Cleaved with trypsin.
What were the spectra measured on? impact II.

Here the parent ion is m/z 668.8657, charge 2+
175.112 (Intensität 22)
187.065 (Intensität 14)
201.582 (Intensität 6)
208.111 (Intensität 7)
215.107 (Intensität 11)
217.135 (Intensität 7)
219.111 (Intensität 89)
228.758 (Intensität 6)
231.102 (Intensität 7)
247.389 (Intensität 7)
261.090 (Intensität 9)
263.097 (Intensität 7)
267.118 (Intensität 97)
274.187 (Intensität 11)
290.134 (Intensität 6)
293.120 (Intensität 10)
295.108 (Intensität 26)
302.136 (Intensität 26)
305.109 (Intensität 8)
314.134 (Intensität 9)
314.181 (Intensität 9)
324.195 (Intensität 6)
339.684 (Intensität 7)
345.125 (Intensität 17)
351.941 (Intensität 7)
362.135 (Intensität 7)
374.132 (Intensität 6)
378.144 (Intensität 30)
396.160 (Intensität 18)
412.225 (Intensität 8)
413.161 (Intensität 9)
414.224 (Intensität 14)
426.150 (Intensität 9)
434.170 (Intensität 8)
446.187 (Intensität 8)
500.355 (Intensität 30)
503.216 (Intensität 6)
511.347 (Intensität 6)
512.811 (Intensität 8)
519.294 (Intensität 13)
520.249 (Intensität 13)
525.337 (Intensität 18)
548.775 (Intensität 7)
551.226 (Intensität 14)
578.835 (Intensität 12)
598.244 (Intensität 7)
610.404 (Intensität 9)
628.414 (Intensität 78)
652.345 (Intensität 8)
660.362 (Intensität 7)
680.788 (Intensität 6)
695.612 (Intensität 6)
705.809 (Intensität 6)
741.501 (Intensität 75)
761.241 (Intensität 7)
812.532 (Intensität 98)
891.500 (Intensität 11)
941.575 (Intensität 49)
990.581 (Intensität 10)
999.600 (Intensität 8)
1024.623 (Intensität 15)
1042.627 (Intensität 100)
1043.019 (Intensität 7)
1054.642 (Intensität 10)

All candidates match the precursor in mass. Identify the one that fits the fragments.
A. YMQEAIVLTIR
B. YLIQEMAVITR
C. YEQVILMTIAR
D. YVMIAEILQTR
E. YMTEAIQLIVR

The answer is E, YMTEAIQLIVR.

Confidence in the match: 0.99
Marked peaks: a2 = 267.118, y2 = 274.187, b2 = 295.108, internal TEA = 302.136, b3-H2O = 378.144, b3 = 396.160, y4 = 500.355, y9-H2O++ = 512.811, y5 = 628.414, precursor-NH3++ = 660.362, y6 = 741.501, y7 = 812.532, y8 = 941.575, y9-H2O = 1024.623, y9 = 1042.627